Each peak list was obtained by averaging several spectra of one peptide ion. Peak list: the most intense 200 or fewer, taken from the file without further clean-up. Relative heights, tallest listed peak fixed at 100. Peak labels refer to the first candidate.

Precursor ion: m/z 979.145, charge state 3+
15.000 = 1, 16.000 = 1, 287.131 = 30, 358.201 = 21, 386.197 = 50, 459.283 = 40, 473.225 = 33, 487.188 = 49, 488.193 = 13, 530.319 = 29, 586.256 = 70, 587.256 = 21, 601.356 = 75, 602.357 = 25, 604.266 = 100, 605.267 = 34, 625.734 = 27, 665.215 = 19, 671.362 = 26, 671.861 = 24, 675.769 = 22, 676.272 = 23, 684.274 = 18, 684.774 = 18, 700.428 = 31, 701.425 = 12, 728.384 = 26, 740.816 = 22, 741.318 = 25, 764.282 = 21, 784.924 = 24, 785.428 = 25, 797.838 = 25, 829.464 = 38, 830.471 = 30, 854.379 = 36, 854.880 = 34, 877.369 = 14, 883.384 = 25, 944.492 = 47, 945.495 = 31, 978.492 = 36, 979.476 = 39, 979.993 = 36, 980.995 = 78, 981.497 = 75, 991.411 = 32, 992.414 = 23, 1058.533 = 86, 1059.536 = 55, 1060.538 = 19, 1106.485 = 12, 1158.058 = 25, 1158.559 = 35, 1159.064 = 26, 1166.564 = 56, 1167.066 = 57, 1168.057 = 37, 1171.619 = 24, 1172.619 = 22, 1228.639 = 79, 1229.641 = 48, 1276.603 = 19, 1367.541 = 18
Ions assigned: 604.27 = b7, 1058.53 = y11, 1228.64 = y13, 601.36 = y7, 586.26 = b7-H2O, 1167.07 = y23 2+ iso1, 1166.56 = y23 2+, 1059.54 = y11 iso1, 386.20 = b5, 1229.64 = y13 iso1, 944.49 = y10, 459.28 = y5, 829.46 = y9, 1158.56 = y23-NH3 2+ iso1, 605.27 = b7 iso1, 473.23 = b6, 945.50 = y10 iso1, 700.43 = y8, 830.47 = y9 iso1, 287.13 = b4, 530.32 = y6, 671.36 = y14 2+, 1159.06 = y23-NH3 2+ iso2, 728.38 = y15 2+, 602.36 = y7 iso1, 1158.06 = y23-NH3 2+, 785.43 = y16 2+ iso1, 671.86 = y14 2+ iso1, 1171.62 = y12, 784.92 = y16 2+, 1172.62 = y12 iso1, 587.26 = b7-H2O iso1, 358.20 = a5, 1060.54 = y11 iso2, 665.22 = int(PGM(ox)M(ox)DT), 1367.54 = b14, 701.43 = y8 iso1
Proposed sequence: SGAAVSMPGM(ox)M(ox)DTVLNLGLNDQ(deam)VAAGLAAK (confidence 98%)
Chemical formula: C122H207N33O44S3; Species: Zea mays; Residues the ladder does not order: S1-A4, P8-V14, G26-K30

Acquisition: The sample is from Zea mays. The fragments were produced by CID.